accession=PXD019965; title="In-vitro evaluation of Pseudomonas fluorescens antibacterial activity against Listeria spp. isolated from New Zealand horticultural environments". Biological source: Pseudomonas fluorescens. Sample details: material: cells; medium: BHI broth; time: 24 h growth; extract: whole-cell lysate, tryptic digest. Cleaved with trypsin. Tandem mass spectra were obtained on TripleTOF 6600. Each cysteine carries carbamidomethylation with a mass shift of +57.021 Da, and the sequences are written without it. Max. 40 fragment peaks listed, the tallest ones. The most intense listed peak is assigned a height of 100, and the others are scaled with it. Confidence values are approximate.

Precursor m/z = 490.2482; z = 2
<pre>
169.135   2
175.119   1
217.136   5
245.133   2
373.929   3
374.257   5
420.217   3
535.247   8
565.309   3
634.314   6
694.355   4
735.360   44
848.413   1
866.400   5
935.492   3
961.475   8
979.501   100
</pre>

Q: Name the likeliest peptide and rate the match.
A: IMTVDGTSR [99%]

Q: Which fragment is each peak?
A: 175.119 is y1 | 217.136 is a2 | 245.133 is b2 | 420.217 is y4 | 535.247 is y5 | 634.314 is y6 | 735.360 is y7 | 866.400 is y8

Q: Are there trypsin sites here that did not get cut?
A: The peptide contains none.